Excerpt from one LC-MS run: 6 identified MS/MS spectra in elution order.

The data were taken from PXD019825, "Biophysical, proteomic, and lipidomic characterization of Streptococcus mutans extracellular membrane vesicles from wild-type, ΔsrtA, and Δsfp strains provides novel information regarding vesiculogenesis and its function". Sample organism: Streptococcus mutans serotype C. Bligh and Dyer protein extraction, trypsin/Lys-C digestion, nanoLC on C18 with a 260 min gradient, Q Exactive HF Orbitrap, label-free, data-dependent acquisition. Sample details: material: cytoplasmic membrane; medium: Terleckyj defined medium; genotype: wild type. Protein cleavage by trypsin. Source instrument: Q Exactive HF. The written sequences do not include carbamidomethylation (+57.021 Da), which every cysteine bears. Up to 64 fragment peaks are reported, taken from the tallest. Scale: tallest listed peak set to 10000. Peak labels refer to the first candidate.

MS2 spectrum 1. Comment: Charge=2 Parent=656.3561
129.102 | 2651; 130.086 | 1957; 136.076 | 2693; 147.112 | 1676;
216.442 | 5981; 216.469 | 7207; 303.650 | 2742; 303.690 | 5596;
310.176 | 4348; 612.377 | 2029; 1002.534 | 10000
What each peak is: 147.112 [y1]; 310.176 [y2]; 612.377 [b6]; 1002.534 [b9]; 129.102 [y1-18]; 130.086 [y1-17]; 136.076 [imm. Y]
Call: RSIGVVFQDYK 0.90
Cleavages seen: 3 of 10

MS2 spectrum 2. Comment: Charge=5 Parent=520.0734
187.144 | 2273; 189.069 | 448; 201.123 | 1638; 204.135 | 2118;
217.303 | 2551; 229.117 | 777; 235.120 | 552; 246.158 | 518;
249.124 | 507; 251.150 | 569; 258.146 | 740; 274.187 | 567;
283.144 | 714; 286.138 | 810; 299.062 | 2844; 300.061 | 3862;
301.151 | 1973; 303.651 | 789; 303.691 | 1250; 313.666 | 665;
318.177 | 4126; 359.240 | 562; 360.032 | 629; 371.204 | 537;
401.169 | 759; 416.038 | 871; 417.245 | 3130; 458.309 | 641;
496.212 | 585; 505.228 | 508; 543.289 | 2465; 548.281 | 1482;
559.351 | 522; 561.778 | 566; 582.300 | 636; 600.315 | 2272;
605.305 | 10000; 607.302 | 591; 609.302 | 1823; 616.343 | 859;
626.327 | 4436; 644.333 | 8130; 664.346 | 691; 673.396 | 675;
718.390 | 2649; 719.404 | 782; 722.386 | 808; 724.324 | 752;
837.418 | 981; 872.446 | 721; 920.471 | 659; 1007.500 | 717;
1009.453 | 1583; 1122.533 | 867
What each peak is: 204.135 [y2]; 318.177 [y3]; 417.245 [y4]; 548.281 [y5]; 605.305 [y6]; 718.390 [y7]; 920.471 [y17^2+]; 543.289 [b5]; 644.333 [b6]; 872.446 [b8]; 301.151 [y3-17]; 626.327 [b6-18]; 313.666 [b6-18^2+]; 616.343 [a6]; 189.069 [internal GM]; 201.123 [internal ID-28]; 229.117 [internal ID]; 251.150 [internal IH]; 286.138 [internal IDG]; 371.204 [internal VRD]; 401.169 [internal DGLD]; 496.212 [internal HKDD]
Call: AVRDTTIDGLDIHKDDILGMVNGK 0.90
Cleavages seen: 10 of 23

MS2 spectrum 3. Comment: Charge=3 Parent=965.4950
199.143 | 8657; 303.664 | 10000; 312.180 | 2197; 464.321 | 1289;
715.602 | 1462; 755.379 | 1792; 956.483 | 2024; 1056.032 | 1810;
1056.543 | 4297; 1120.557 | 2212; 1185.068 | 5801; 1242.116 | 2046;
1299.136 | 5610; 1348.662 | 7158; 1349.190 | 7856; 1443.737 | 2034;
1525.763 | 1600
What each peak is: 312.180 [y2]; 755.379 [y6]; 1525.763 [y13]; 956.483 [y16^2+]; 1056.032 [y18^2+]; 1120.557 [y19^2+]; 1185.068 [y20^2+]; 1299.136 [y22^2+]; 1348.662 [y23^2+]; 199.143 [b2]; 1056.543 [y18^2+ iso1]
Call: VVVDLEEAQTERPTISMIQSQVEHR 0.90
Cleavages seen: 9 of 24

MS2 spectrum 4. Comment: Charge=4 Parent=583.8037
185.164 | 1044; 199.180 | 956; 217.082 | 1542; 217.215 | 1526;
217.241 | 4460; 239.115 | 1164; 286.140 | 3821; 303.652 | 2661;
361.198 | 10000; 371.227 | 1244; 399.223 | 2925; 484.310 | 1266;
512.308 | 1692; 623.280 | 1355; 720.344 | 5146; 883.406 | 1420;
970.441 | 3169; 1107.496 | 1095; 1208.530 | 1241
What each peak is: 361.198 [y2]; 720.344 [y5]; 883.406 [y6]; 970.441 [y7]; 1107.496 [y8]; 286.140 [b3]; 399.223 [b4]; 512.308 [b5]; 371.227 [a4]; 484.310 [a5]; 217.082 [internal SE]; 239.115 [internal TH]
Call: LGDLLLASEVITHSYPFDWR 0.90
Cleavages seen: 8 of 19

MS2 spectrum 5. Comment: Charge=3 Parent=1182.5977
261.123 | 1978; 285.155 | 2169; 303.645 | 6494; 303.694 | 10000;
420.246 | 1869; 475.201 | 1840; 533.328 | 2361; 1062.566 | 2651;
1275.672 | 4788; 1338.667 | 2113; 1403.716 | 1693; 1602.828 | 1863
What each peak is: 420.246 [y4]; 533.328 [y5]; 1062.566 [y10]; 1275.672 [y12]; 1602.828 [y15]; 285.155 [b3]; 1338.667 [b12]; 261.123 [internal PY]
Call: NAVSTIFQSYNLLPYMTAQQNVETALDISSVK 0.90
Cleavages seen: 7 of 31

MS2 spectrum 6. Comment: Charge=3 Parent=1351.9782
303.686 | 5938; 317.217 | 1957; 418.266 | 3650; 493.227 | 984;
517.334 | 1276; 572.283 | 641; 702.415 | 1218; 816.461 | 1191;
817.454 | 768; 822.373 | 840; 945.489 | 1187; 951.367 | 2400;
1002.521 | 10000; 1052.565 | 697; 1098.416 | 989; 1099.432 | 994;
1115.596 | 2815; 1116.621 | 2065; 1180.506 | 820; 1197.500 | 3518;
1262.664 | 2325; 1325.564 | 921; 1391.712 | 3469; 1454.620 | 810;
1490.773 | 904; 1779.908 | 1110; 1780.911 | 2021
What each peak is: 317.217 [y3]; 418.266 [y4]; 517.334 [y5]; 702.415 [y7]; 816.461 [y8]; 945.489 [y9]; 1002.521 [y10]; 1115.596 [y11]; 1262.664 [y12]; 1391.712 [y13]; 1490.773 [y14]; 1779.908 [y17]; 951.367 [b9]; 1098.416 [b10]; 1197.500 [b11]; 1325.564 [b12]; 493.227 [internal LTDY]; 1780.911 [y17 iso1]
Call: TGYGQEEADFVQQTDLTDYITSTVEFLGENGQVTAVK 0.85
Cleavages seen: 16 of 36